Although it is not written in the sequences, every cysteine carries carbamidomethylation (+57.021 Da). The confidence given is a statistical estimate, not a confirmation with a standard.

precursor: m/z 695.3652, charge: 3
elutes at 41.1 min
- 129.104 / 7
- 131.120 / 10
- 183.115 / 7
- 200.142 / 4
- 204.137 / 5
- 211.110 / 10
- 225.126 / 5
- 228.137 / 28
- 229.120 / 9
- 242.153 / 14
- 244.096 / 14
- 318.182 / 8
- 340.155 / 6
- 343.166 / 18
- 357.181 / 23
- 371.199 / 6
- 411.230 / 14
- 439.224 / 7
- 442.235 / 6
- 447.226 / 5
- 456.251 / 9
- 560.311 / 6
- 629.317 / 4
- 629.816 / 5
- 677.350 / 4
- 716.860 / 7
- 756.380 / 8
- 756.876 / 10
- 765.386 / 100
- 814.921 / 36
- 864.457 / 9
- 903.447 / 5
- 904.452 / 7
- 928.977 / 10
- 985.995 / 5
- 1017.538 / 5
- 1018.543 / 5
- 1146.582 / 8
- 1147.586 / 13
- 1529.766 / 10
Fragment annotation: y1-H2O (129.104) | a2 (200.142) | y2 (204.137) | b2-NH3 (211.110) | b2 (228.137) | internal EV (229.120) | internal NE (244.096) | y3 (318.182) | b3-NH3 (340.155) | internal NEV (343.166) | b3 (357.181) | b4-NH3 (439.224) | internal NEVV (442.235) | y4 (447.226) | b4 (456.251) | y5 (560.311) | y13^2+ (716.860) | y14-H2O^2+ (756.380) | y14-NH3^2+ (756.876) | y14^2+ (765.386) | y15^2+ (814.921) | y16^2+ (864.457) | y17^2+ (928.977) | y18^2+ (985.995) | y14 (1529.766)
Call: INEVVPSDEADKNILENGK
Confidence: 99%
Mods: none
Formula: C88H146N24O34
Monoisotopic mass: 2083.0433 Da
Backbone bonds with an ion: 10 of 18
Order taken from the database: S7-I14, G18-K19

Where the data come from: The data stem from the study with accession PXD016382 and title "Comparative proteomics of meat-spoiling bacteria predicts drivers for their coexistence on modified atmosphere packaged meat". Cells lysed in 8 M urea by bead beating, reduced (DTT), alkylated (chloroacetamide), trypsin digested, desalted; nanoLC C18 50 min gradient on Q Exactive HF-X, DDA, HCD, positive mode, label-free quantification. Experimental condition: material: bacterial cells; medium: meat simulation medium; time: exponential growth phase. Proteolysis: trypsin. The measurements used Q Exactive HF-X as the mass spectrometer and HCD for fragmentation.